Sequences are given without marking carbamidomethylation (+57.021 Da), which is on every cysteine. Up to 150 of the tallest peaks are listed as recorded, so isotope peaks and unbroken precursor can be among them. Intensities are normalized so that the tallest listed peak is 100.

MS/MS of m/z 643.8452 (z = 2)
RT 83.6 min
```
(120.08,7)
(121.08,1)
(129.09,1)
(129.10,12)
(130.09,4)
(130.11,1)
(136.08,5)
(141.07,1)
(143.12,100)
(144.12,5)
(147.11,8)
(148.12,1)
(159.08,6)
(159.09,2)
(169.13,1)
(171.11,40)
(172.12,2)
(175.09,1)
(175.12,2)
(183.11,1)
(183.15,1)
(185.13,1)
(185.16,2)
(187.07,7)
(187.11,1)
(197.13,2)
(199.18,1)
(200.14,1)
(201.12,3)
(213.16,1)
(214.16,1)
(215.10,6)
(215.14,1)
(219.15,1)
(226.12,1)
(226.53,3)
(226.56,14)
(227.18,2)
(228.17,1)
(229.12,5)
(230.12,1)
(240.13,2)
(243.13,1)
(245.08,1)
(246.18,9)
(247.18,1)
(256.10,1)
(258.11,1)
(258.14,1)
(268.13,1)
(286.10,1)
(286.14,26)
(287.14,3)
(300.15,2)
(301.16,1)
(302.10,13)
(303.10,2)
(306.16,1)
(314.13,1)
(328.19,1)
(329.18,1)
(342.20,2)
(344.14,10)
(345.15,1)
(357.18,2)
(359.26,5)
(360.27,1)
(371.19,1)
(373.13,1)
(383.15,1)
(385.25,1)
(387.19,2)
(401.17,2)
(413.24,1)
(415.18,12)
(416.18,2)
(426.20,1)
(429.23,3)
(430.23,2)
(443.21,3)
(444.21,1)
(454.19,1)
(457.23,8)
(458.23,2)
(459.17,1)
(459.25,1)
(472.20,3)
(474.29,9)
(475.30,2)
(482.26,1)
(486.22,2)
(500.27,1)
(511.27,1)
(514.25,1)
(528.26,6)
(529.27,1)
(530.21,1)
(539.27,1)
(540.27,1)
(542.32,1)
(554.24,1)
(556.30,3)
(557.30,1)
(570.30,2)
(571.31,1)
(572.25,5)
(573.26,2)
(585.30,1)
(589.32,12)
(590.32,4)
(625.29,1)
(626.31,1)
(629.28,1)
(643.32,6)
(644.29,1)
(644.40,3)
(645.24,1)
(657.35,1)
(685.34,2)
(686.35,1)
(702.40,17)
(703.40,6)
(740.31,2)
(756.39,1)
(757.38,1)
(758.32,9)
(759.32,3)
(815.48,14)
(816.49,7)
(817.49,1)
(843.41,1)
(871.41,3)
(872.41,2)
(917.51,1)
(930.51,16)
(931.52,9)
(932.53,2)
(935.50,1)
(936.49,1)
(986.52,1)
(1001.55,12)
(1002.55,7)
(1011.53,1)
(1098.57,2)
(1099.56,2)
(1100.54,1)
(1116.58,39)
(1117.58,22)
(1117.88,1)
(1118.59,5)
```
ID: AVDADLIDDIVK, firm
Formula: C56H95N13O21; Calculated monoisotopic mass: 1285.6765 Da; Precursor mass error: -0.5 ppm; Bonds covered: 10 of 11; Species: Fervidobacterium pennivorans; Precursor neutral mass: 1285.676 Da; Order not shown by the fragments: A1-V2
Peak annotations: [(147.11, "y1"), (246.18, "y2"), (359.26, "y3"), (474.29, "y4"), (589.32, "y5"), (702.40, "y6"), (815.48, "y7"), (930.51, "y8"), (1001.55, "y9"), (1116.58, "y10"), (171.11, "b2"), (286.14, "b3"), (357.18, "b4"), (472.20, "b5"), (129.10, "y1-H2O"), (130.09, "y1-NH3"), (228.17, "y2-H2O"), (1098.57, "y10-H2O"), (268.13, "b3-H2O"), (454.19, "b5-H2O"), (143.12, "a2"), (258.14, "a3"), (329.18, "a4"), (444.21, "a5"), (159.08, "int. DA-CO"), (185.16, "int. IV-CO"), (187.07, "int. DA"), (187.11, "int. VD-CO"), (199.18, "int. LI-CO"), (201.12, "int. DL-CO"), (213.16, "int. IV"), (215.10, "int. VD"), (227.18, "int. LI"), (229.12, "int. DL"), (300.15, "int. ADL"), (302.10, "int. DAD"), (328.19, "int. DIV"), (342.20, "int. DLI"), (344.14, "int. IDD"), (401.17, "int. VDAD"), (413.24, "int. ADLI"), (415.18, "int. DADL"), (443.21, "int. DDIV"), (457.23, "int. DLID"), (130.11, "y1-H2O 13C"), (144.12, "a2 13C"), (148.12, "y1 13C"), (172.12, "b2 13C"), (247.18, "y2 13C"), (287.14, "b3 13C"), (301.16, "int. ADL 13C"), (303.10, "int. DAD 13C"), (345.15, "int. IDD 13C"), (360.27, "y3 13C"), (416.18, "int. DADL 13C"), (458.23, "int. DLID 13C"), (475.30, "y4 13C"), (590.32, "y5 13C"), (703.40, "y6 13C"), (816.49, "y7 13C"), (817.49, "y7 13C2"), (931.52, "y8 13C"), (1002.55, "y9 13C"), (1117.58, "y10 13C"), (1118.59, "y10 13C2")]

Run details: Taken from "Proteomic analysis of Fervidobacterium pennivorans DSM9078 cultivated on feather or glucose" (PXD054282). Material from Fervidobacterium pennivorans DSM 9078 was analysed. Sample details: strain: DSM 9078; genome: CP003260. enzyme=trypsin. The instrument used was Orbitrap Exploris 480.